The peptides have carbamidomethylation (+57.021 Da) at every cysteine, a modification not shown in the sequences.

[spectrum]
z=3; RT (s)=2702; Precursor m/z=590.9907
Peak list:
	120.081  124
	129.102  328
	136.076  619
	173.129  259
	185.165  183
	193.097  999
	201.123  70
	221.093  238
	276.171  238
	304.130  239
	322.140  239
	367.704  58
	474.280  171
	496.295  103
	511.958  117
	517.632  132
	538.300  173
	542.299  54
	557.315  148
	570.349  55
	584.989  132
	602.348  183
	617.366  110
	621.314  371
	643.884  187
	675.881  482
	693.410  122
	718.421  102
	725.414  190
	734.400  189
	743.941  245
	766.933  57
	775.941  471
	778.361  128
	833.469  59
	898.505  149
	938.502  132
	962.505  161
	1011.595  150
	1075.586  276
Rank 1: GYTVFKIEVLM[Oxidation]NGRK
Assignment confidence: very high
Mods: oxidation on M11
Error: +0.3 ppm
Explained intensity: 87%
Bond coverage: 10 of 14
From protein: Sorting nexin-24 (SNX24, Q9Y343)
Protein positions: 18-32
Observed mass: 1769.950 Da
Peaks accounted for:
- 474.280: y4
- 621.314: y5 +M[Oxidation]
- 734.400: y6 +L
- 367.704: y6^2
- 833.469: y7 +V
- 962.505: y8 +E
- 1075.586: y9 +I
- 538.300: y9^2
- 602.348: y10^2 +K
- 675.881: y11^2 +F
- 725.414: y12^2 +V
- 775.941: y13^2 +T
- 517.632: y13^3
- 221.093: b2 +GY
- 322.140: b3 +T
- 938.502: b8
- 129.102: y1-H2O
- 557.315: y5-CH4SO
- 1011.595: y9-CH4SO
- 570.349: y10-CH4SO^2
- 643.884: y11-CH4SO^2
- 743.941: y13-CH4SO^2
- 766.933: y13-H2O^2
- 304.130: b3-H2O
- 193.097: a2
- 584.989: precursor-H2O^3
- 173.129: int(TV-CO)
- 201.123: int(TV)
- 276.171: int(FK)
- 120.081: F immonium
- 136.076: Y immonium

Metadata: The sample is from Homo sapiens. Proteins were subjected to digestion with trypsin. Fragmentation was done with HCD.